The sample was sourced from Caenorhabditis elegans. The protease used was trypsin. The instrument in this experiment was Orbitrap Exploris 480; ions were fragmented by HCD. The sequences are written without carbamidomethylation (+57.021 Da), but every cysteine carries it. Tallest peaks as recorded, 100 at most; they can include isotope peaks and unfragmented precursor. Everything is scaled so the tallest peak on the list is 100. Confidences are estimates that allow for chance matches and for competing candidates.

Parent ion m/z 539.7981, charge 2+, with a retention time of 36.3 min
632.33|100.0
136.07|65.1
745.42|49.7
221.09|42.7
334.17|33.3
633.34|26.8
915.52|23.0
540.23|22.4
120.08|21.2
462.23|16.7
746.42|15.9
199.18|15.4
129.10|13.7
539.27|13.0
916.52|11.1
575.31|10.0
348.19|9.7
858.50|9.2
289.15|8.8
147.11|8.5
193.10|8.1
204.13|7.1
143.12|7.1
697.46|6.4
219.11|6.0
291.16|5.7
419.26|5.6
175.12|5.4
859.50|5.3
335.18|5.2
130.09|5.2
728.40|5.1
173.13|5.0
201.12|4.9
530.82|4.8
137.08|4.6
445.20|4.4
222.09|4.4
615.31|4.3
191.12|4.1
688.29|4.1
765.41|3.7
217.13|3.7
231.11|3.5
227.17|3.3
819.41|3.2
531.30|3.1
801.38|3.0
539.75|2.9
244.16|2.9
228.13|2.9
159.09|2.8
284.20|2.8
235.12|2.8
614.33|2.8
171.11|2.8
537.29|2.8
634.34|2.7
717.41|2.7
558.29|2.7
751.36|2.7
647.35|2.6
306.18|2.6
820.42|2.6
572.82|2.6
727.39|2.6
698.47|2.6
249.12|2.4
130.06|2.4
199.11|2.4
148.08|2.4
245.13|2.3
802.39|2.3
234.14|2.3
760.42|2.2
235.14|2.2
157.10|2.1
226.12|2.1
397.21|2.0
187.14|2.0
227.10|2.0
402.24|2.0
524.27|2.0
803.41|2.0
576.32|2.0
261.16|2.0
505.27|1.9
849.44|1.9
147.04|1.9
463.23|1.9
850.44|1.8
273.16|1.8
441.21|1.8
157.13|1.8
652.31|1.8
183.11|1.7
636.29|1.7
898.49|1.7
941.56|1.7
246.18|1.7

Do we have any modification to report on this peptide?
No, none.

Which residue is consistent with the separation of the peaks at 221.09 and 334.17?
The residue matching the gap of 113.08 is leucine or isoleucine (L/I), residue mass 113.08.

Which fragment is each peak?
- 129.10: y1-H2O
- 130.09: y1-NH3
- 136.07: immonium Y
- 137.08: immonium Y iso1
- 143.12: int(GL-CO)
- 147.11: y1
- 171.11: int(GL)
- 193.10: a2
- 199.18: int(LI-CO)
- 204.13: y2
- 221.09: b2
- 222.09: b2 iso1
- 227.17: int(LI)
- 228.13: int(LN)
- 284.20: int(GLI)
- 291.16: y3
- 306.18: a3
- 334.17: b3
- 335.18: b3 iso1
- 348.19: y4
- 445.20: y5-NH3
- 462.23: y5
- 463.23: y5 iso1
- 558.29: y6-NH3
- 575.31: y6
- 576.32: y6 iso1
- 614.33: y7-H2O
- 615.31: y7-NH3
- 632.33: y7
- 633.34: y7 iso1
- 634.34: y7 iso2
- 745.42: y8
- 746.42: y8 iso1
- 858.50: y9
- 859.50: y9 iso1
- 898.49: y10-NH3
- 915.52: y10
- 916.52: y10 iso1

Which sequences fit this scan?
{"YGLIGLNGSGK": "99%"}

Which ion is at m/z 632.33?
The signal at m/z 632.33 corresponds to y7, namely the last 7 residues (GLNGSGK), charge 1+.

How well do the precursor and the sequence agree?
By calculation the m/z is 539.7982, which means an error of -0.2 ppm.

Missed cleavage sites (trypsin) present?
None.

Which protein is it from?
ABC transporter domain-containing protein (abcf-2, G5EFG4), residues 110 to 120; it is shared, with other genes numbering 1.